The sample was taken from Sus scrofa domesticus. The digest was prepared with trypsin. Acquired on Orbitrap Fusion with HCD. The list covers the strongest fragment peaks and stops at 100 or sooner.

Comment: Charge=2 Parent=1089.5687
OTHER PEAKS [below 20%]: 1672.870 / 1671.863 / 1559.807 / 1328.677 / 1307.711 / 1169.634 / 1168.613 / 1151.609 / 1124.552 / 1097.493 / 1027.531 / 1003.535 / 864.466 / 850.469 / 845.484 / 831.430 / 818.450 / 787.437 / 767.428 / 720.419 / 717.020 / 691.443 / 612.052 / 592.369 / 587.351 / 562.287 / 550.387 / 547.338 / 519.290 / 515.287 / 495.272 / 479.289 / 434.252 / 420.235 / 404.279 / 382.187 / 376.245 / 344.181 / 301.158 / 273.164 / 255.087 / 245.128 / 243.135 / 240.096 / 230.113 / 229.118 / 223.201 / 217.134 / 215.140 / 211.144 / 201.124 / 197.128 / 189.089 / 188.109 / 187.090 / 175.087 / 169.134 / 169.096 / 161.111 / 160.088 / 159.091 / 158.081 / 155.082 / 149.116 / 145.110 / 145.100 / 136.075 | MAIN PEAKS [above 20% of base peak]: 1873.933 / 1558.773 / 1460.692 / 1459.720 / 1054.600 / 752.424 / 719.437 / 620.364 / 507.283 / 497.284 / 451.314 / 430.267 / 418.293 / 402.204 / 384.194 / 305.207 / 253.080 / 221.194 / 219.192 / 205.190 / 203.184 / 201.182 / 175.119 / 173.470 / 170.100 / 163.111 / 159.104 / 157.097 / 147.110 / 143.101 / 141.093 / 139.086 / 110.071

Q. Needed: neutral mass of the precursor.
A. It is 2177.123 Da, since (m/z − 1.00728) × 2 gives that value.

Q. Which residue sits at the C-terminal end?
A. The residue is arginine (R).

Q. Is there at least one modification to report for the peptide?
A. Modified: yes (an iTRAQ 8-plex tag on the N-terminus, oxidation on W1 and carbamidomethylation on C5).

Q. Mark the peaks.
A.
159.09  immonium W
175.12  y1
479.29  a1
507.28  b1
519.29  y10-NH3++
587.35  y5
592.37  a2
620.36  b2
691.44  a3
719.44  b3
787.44  y7
850.47  b4
1054.60  y10
1124.55  b6
1151.61  y11-NH3
1168.61  y11
1328.68  y12
1459.72  y13
1558.77  y14
1671.86  y15
1672.87  b12-H2O

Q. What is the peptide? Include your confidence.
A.
1. (itraq8)-W(ox)LVMC(cam)NPGLAEVIAER - good

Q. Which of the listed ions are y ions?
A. y1, y5, y7, y10, y11, y12, y13, y14 and y15.

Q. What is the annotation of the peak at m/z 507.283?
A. m/z 507.283 is labelled b1, which refers to the first residue (W), charge 1+.